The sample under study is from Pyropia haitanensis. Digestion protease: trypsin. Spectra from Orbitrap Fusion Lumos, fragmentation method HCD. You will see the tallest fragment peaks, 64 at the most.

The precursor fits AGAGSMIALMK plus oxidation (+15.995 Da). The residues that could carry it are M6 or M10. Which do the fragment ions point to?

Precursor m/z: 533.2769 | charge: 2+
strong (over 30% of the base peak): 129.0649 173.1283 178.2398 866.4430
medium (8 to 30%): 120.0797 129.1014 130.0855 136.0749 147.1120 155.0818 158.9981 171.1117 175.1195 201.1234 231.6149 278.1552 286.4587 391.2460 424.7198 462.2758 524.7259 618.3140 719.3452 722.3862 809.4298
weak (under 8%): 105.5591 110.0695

The ion evidence from y2 at 278.1552 and y4 at 462.2758 matches a modified M6 and not a modification on M10. The modification sits at M6, so the peptide is AGAGSM(+15.99)IALMK.

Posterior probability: 98%
Fragment matches: y8 at 866.44 | b2 at 129.06 | y1 at 147.11 | y6 at 722.39 | y7 at 809.43 | y2 at 278.16 | y4 at 462.28 | y8-H2O²⁺ at 424.72 | y1-H2O at 129.10 | y1-NH3 at 130.09